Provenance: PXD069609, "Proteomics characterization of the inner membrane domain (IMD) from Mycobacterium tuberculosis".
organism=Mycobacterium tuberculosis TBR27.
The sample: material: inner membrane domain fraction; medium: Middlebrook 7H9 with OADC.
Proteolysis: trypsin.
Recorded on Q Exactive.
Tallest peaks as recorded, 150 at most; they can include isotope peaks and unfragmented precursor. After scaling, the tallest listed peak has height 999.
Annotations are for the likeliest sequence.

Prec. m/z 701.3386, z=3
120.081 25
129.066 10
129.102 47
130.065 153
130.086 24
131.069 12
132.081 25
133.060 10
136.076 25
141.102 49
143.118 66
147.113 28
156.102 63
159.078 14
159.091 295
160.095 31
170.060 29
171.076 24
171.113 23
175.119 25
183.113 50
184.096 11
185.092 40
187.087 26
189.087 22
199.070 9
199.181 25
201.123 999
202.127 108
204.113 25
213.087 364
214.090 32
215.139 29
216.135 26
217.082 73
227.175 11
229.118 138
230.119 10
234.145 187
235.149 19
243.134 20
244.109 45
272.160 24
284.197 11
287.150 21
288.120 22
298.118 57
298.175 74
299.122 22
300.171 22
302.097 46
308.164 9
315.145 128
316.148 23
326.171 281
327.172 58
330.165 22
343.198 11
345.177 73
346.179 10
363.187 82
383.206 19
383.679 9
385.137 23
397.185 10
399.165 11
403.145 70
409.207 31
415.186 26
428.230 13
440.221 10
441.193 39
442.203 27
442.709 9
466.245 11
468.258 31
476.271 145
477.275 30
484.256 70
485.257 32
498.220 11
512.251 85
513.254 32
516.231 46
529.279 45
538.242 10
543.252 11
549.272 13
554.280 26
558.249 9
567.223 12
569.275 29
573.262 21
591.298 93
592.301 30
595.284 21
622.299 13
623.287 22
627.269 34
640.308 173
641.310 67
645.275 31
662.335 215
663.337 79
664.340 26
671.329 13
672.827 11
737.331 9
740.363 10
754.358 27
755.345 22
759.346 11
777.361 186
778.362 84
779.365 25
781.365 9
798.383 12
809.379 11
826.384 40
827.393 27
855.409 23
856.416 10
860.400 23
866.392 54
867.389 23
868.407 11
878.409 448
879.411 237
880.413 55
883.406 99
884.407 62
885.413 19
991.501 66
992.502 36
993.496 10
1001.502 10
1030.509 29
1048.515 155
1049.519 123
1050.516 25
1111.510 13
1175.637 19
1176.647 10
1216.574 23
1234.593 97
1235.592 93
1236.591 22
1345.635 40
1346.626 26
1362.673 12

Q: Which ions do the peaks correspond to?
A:
* 147.113 = y1
* 234.145 = y2
* 363.187 = y3
* 476.271 = y4
* 591.298 = y5
* 662.335 = y6
* 777.361 = y7
* 878.409 = y8
* 991.501 = y9
* 1048.515 = y10
* 1234.593 = y11
* 229.118 = b2
* 326.171 = b3
* 441.193 = b4
* 554.280 = b5
* 740.363 = b6
* 1111.510 = b9
* 129.102 = y1-H2O
* 130.086 = y1-NH3
* 216.135 = y2-H2O
* 345.177 = y3-H2O
* 287.150 = y5-H2O^2
* 759.346 = y7-H2O
* 860.400 = y8-H2O
* 1030.509 = y10-H2O
* 1216.574 = y11-H2O
* 1345.635 = y12-NH3
* 672.827 = y12-H2O^2
* 201.123 = a2
* 298.175 = a3
* 143.118 = int. GI-CO
* 171.113 = int. GI
* 185.092 = int. PD-CO
* 189.087 = int. TD-CO
* 199.070 = int. TD-H2O
* 213.087 = int. PD
* 215.139 = int. IT
* 217.082 = int. TD
* 243.134 = int. LE
* 244.109 = int. WG
* 272.160 = int. GIT
* 288.120 = int. TDA
* 300.171 = int. IW
* 302.097 = int. DAD
* 315.145 = int. WQ
* 330.165 = int. ITD
* 403.145 = int. TDAD
* 415.186 = int. DADL
* 428.230 = int. IWQ
* 485.257 = int. QWGI
* 512.251 = int. PDIW
* 543.252 = int. DIWQ
* 558.249 = int. WQWG
* 640.308 = int. PDIWQ
* 826.384 = int. PDIWQW
* 159.091 = W immonium
* 160.095 = W immonium+i
* 202.127 = a2+i
* 214.090 = int. PD+i
* 230.119 = b2+i
* 235.149 = y2+i
* 316.148 = int. WQ+i
* 327.172 = b3+i
* 346.179 = y3-H2O+i
* 477.275 = y4+i
* 513.254 = int. PDIW+i
* 592.301 = y5+i
* 641.310 = int. PDIWQ+i
* 663.337 = y6+i
* 664.340 = y6+2i
* 778.362 = y7+i
* 779.365 = y7+2i
* 827.393 = int. PDIWQW+i
* 879.411 = y8+i
* 880.413 = y8+2i
* 992.502 = y9+i
* 993.496 = y9+2i
* 1049.519 = y10+i
* 1050.516 = y10+2i
* 1235.592 = y11+i
* 1236.591 = y11+2i
* 1346.626 = y12-NH3+i

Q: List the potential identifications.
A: DIPDIWQWGITDADLESK (0.99)

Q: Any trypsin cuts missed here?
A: It has none.

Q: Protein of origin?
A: Methyltransferase (DSJ38_18675, A0AB73YU52), residues 187 to 204 (not unique: other genes encoding it, 3).

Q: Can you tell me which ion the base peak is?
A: The signal at m/z 201.123 is annotated a2: the first 2 residues (DI), charge 1+, minus CO.

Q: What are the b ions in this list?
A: b2, b3, b4, b5, b6 and b9.